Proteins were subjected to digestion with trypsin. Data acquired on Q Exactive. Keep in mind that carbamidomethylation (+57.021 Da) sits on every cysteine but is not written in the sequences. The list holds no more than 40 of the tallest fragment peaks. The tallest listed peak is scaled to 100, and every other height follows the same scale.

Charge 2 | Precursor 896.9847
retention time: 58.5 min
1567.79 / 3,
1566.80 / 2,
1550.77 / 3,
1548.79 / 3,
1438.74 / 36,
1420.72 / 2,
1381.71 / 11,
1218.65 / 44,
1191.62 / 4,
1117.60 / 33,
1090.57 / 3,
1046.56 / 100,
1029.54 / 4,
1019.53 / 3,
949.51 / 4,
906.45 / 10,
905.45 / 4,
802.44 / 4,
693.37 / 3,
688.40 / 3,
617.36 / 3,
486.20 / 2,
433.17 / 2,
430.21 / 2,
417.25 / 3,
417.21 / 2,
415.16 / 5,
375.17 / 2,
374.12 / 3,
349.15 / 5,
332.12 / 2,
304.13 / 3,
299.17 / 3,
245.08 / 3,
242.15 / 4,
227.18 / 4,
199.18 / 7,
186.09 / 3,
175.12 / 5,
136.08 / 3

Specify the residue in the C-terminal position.
Arginine [R].

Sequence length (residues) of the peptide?
16 residues in total.

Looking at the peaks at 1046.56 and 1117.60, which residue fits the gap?
With a residue mass of 71.04, alanine (A) matches the gap of 71.04.

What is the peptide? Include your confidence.
ILQGYTAPFNATVIER, 99%

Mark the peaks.
immonium Y 136.08 | y1 175.12 | int(QG) 186.09 | a2 199.18 | b2 227.18 | int(LQ) 242.15 | int(LQG) 299.17 | int(QGY) 349.15 | int(TAPF) 417.21 | y3 417.25 | int(APFN) 430.21 | y5 617.36 | y6 688.40 | y7 802.44 | y8 949.51 | y9-NH3 1029.54 | y9 1046.56 | y10 1117.60 | y11 1218.65 | y12 1381.71 | y13-H2O 1420.72 | y13 1438.74 | y14-H2O 1548.79 | y14 1566.80 | y14 iso1 1567.79

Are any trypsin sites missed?
No missed cleavages.

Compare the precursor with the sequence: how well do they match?
Theoretical m/z 896.9832; mass error +1.6 ppm.

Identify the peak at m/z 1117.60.
For m/z 1117.60, the assignment is y10: the last 10 residues (APFNATVIER), charge 1+.